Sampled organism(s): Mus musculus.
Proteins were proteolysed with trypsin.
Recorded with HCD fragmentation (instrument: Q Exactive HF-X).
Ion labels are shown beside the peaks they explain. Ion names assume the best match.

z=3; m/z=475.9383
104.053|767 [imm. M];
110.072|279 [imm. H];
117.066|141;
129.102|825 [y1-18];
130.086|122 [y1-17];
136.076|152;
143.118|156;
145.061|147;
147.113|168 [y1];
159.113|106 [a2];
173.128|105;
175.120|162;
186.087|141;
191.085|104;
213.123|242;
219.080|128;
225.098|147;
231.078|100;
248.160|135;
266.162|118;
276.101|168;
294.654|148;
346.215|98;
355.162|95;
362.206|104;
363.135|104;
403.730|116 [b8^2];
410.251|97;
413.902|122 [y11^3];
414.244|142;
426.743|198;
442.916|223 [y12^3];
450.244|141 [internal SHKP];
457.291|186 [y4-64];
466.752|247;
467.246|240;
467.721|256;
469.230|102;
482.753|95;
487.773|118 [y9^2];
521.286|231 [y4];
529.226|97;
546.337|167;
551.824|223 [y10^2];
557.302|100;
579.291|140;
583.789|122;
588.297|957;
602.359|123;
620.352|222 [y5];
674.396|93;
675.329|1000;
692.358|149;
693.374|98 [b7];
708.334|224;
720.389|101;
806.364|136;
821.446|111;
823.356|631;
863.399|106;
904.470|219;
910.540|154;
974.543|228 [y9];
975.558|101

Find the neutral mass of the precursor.
The m/z less the proton mass (1.00728), all multiplied by 3, is 1424.793 Da.

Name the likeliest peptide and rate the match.
VSHKPSGLVM[Oxidation]ARK (99%)